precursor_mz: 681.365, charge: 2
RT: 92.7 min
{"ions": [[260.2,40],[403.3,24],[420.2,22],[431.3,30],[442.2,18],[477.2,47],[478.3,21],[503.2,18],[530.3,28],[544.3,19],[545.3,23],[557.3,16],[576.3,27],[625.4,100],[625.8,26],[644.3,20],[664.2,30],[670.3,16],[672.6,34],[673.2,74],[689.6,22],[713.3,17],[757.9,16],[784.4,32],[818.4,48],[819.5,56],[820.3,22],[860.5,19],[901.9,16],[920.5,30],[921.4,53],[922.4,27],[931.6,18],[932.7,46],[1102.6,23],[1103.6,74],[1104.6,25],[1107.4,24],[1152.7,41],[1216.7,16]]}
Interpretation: LPGYLSLDQDLK
Match probability: 0.90
Next best: n/a
Modified residues: none | Intensity explained: 30% | Backbone bonds with an ion: 5 of 11 | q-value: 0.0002 | Order taken from the database: L1-P2, G3-Y4, S6-D8, Q9-D10, L11-K12
Assigned peaks:
- y2, 260.2
- a4, 403.3
- b4, 431.3
- y4, 503.2
- b5, 544.3
- y10++, 576.3
- precursor-H2O++, 672.6
- precursor-NH3++, 673.2
- y6-H2O, 713.3
- y7, 818.4
- y8, 931.6
- b10, 1102.6

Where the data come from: Material from Prymnesium parvum was analysed. Sample conditions: strain: 12B1; material: lyophilized cell pellet; extract: tryptic peptides (urea/SDS lysate). Digestion was done with trypsin. For these measurements the instrument was Orbitrap Fusion and fragmentation was done by CID. Fragment tolerance: 0.5 m/z.